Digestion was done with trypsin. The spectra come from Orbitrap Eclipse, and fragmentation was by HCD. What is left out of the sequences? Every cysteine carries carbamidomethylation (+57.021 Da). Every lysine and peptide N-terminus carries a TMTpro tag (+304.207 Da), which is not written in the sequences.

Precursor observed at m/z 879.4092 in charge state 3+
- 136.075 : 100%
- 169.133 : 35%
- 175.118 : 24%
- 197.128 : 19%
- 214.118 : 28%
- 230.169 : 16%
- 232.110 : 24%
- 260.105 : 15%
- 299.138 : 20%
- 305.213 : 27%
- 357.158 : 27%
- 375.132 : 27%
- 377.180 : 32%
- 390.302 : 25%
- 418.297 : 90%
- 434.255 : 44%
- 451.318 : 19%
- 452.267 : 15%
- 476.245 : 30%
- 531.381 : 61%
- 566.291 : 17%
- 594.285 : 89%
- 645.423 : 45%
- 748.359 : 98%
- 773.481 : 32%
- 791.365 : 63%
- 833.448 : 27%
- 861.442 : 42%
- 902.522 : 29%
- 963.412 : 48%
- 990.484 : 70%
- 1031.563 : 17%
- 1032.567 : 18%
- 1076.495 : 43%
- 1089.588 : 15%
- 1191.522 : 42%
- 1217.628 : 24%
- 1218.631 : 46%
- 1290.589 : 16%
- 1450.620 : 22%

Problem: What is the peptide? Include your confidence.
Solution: ECPGIEPVCVDLGDWEATER (confidence 99%)

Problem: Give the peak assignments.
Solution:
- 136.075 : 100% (n/a)
- 169.133 : 35% (int(PV-CO))
- 175.118 : 24% (y1)
- 197.128 : 19% (int(PV))
- 214.118 : 28% (n/a)
- 230.169 : 16% (n/a)
- 232.110 : 24% (int(VC-CO))
- 260.105 : 15% (int(VC))
- 299.138 : 20% (n/a)
- 305.213 : 27% (intact tag)
- 357.158 : 27% (int(PVC))
- 375.132 : 27% (int(CVD))
- 377.180 : 32% (n/a)
- 390.302 : 25% (n/a)
- 418.297 : 90% (n/a)
- 434.255 : 44% (b1)
- 451.318 : 19% (n/a)
- 452.267 : 15% (n/a)
- 476.245 : 30% (y4)
- 531.381 : 61% (n/a)
- 566.291 : 17% (a2)
- 594.285 : 89% (b2)
- 645.423 : 45% (n/a)
- 748.359 : 98% (b4)
- 773.481 : 32% (n/a)
- 791.365 : 63% (y6)
- 833.448 : 27% (a5)
- 861.442 : 42% (b5)
- 902.522 : 29% (n/a)
- 963.412 : 48% (y8)
- 990.484 : 70% (b6)
- 1031.563 : 17% (n/a)
- 1032.567 : 18% (n/a)
- 1076.495 : 43% (y9)
- 1089.588 : 15% (n/a)
- 1191.522 : 42% (y10)
- 1217.628 : 24% (n/a)
- 1218.631 : 46% (n/a)
- 1290.589 : 16% (y11)
- 1450.620 : 22% (y12)

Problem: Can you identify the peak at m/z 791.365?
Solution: m/z 791.365, ion y6, the last 6 residues (WEATER), charge 1+.

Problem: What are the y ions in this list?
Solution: y1, y4, y6, y8, y9, y10, y11 and y12.

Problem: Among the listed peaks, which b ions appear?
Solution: b1, b2, b4, b5 and b6.